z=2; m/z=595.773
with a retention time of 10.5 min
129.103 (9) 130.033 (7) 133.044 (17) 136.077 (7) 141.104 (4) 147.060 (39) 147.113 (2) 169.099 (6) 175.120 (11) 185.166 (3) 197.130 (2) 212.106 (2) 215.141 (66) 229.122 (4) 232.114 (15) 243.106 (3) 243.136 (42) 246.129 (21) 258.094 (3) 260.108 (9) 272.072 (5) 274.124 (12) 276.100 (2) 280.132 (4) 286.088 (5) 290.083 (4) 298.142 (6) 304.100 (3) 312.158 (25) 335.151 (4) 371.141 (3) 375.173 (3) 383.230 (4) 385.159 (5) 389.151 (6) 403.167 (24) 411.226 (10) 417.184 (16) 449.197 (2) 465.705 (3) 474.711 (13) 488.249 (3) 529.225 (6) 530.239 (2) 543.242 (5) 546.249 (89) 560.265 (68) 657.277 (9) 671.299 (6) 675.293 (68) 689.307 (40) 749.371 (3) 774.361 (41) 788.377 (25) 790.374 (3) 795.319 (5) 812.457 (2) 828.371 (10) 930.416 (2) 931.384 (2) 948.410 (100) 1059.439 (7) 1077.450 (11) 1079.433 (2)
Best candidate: LEC[+71.0371]VEPNC[+57.0215]R
Probability: 90%
Formula: C47H79N15O17S2
Explained intensity: 62%
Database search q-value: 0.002
Residues whose order the peaks leave open: none
Peak identities:
- immonium C(cam), 133.044
- y1, 175.120
- internal PN, 212.106
- a2, 215.141
- internal VE, 229.122
- b2, 243.136
- internal C[+71.0371]V-CO, 246.129
- internal C[+71.0371]V, 274.124
- internal EC[+71.0371]-H2O, 286.088
- internal EC[+71.0371], 304.100
- y2, 335.151
- internal EC[+71.0371]V-H2O, 385.159
- internal EC[+71.0371]V, 403.167
- b3, 417.184
- y3, 449.197
- y7-H2O^2, 465.705
- y7^2, 474.711
- y4-NH3, 529.225
- y4, 546.249
- y5-H2O, 657.277
- y5, 675.293
- y6, 774.361
- y7-NH3, 931.384
- y7, 948.410
- y8-H2O, 1059.439
- y8, 1077.450

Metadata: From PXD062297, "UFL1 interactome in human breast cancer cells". Sample organism: Homo sapiens. Anti-Flag magnetic bead immunoprecipitation from NETN lysates, SDS-PAGE, Coomassie-stained lanes excised, in-gel trypsin digestion, peptides in 0.5% formic acid; nanoLC (EASY-nLC 1000) on Q Exactive Plus. Sample conditions: strain: MDA-MB-231; material: cells; genotype: stable expression of Flag-UFL1; treatment: MG132; anti-Flag pull-down of Flag-UFL1; time: 6 h MG132; extract: anti-Flag immunoprecipitate, in-gel tryptic digest. Proteins were cut into peptides with trypsin. Fragmented using HCD.